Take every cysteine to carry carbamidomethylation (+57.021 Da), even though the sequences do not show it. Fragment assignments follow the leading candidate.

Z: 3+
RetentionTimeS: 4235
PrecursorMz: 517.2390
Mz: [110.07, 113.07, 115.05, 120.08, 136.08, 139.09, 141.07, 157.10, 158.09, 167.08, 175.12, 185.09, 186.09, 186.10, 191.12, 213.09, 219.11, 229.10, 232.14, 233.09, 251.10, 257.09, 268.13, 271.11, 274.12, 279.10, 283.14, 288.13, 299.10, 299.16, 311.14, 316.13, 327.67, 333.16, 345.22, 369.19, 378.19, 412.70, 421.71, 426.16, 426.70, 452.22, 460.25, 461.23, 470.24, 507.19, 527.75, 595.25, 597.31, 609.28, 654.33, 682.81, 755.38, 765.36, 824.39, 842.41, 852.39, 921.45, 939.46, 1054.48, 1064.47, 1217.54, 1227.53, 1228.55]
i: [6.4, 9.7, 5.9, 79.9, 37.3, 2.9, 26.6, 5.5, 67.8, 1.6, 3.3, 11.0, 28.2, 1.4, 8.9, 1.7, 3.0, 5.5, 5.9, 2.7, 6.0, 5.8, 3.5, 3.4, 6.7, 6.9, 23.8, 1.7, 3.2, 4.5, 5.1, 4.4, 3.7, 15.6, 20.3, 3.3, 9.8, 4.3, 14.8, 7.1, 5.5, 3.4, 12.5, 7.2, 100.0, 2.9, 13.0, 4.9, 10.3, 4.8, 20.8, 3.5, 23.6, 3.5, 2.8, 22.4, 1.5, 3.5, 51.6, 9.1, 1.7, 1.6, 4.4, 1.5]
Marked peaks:
470.24	y9++
120.08	immonium F
158.09	a2
939.46	y9
136.08	immonium Y
186.09	b2
283.14	FY-CO internal
755.38	y7
842.41	y8
654.33	y6
345.22	y3
333.16	b3
421.71	y8++
527.75	y10++
460.25	y4
185.09	PS internal
597.31	y5
378.19	y7++
1054.48	y10
191.12	AF-CO internal
461.23	y9-H2O++
426.16	FYD internal
279.10	YD internal
110.07	immonium H
251.10	YD-CO internal
232.14	y2
157.10	PS-CO internal
311.14	FY internal
595.25	PSTGHD internal
609.28	y11++
299.16	y5++
316.13	b3-NH3
412.70	y8-H2O++
327.67	y6++
921.45	y9-H2O
682.81	y12++
369.19	y7-H2O++
175.12	y1
219.11	AF internal
824.39	y8-H2O
213.09	DP internal
167.08	PS-H2O internal
Likeliest peptide: NAFYDPSTGHDLGR, probability 99%
Modified residues: none
Monoisotopic mass: 1548.6957 Da
Mass error: -0.4 ppm
Share of listed intensity explained: 87%
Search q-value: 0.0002
Neutral mass: 1548.695 Da
Residues whose order the peaks leave open: N1-A2

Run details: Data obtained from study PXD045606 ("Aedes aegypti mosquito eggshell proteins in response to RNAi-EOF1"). The sample derives from Aedes aegypti aegypti. Aedes aegypti females were injected with dsRNA against eggshell organizing factor 1 (EOF1) or a firefly luciferase control, then blood fed. Eggshells from mature follicles were isolated and their proteins compared by proteomics to find proteins changed by EOF1 knockdown. Recorded for this sample: material: eggshell from mature ovarian follicles; extract: 6 M guanidine hydrochloride extraction, gel band; time: 4 days after blood meal. Digestion of the proteins employed trypsin. Measured on Q Exactive Plus.